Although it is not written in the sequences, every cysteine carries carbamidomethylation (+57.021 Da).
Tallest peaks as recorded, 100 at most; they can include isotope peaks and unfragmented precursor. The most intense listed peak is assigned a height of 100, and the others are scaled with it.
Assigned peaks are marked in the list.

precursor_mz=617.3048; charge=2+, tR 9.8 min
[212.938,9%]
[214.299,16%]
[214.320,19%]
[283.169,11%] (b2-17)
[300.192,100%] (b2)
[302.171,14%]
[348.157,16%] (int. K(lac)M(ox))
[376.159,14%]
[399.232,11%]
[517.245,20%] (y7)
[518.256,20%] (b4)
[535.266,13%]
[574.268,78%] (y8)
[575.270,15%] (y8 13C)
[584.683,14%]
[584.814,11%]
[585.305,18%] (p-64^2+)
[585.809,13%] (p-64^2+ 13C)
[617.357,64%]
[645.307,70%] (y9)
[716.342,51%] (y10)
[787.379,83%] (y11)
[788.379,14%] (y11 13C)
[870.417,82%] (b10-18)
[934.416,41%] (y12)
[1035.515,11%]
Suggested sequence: VK(lac)M(ox)AAAGGGGGGGR
P(correct): 40%

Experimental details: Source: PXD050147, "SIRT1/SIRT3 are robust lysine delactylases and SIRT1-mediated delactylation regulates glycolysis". The sample material stems from Homo sapiens. The proteins were cleaved with trypsin. Acquisition: HCD on Q Exactive HF.